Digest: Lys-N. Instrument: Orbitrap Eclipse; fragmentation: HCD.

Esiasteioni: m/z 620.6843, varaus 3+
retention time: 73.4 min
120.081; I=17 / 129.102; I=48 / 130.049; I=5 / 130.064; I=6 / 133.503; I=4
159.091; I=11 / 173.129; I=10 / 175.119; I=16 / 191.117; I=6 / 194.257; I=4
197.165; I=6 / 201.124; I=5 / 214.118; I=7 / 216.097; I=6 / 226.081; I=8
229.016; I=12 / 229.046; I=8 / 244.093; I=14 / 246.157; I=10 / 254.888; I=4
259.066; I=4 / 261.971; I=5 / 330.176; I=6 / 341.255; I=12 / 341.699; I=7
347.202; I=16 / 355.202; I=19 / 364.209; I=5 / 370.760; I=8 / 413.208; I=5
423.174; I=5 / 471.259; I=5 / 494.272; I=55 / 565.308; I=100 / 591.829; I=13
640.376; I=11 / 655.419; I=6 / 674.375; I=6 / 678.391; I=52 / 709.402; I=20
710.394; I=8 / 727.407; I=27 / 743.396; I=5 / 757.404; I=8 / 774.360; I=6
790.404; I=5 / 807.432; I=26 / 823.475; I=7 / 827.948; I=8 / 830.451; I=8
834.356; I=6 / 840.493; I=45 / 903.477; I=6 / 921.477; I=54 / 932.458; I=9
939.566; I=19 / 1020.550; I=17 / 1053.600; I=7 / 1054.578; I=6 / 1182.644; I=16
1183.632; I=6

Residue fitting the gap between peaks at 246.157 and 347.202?
Taking the difference yields 101.045, in agreement with threonine (T), residue mass 101.048.

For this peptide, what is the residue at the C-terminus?
Arginine (R).

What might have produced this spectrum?
KVIGNQSLVNELAFTAR
Confidence: confident, 99%
Runners-up: nothing close

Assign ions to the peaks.
y1 = 175.119, y2 = 246.157, y3 = 347.202, y4 = 494.272, y5 = 565.308, y6 = 678.391, y7 = 807.432, y8 = 921.477, y9 = 1020.550, b3 = 341.255, b6 = 640.376, b7 = 727.407, b7 2+ = 364.209, b8 = 840.493, b9 = 939.566, b10 = 1053.600, b11 = 1182.644, b11 2+ = 591.829, y3-NH3 = 330.176, y7-NH3 = 790.404, y8-H2O = 903.477, b7-H2O = 709.402, b7-H2O 2+ = 355.202, b8-NH3 = 823.475, internal-SL-CO = 173.129, internal-SL = 201.124, internal-VN = 214.118, internal-QS = 216.097, internal-NE-H2O = 226.081, internal-NE = 244.093, immonium F = 120.081

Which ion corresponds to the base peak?
The ion y5 gives the peak at m/z 565.308; it corresponds to the last 5 residues (AFTAR), charge 1+.

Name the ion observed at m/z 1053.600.
The signal at m/z 1053.600 corresponds to b10, namely the first 10 residues (KVIGNQSLVN), charge 1+.

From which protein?
Delta(3,5)-Delta(2,4)-dienoyl-CoA isomerase, mitochondrial (ECH1, Q13011), residues 214 to 230.

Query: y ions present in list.
y1, y2, y3, y4, y5, y6, y7, y8 and y9.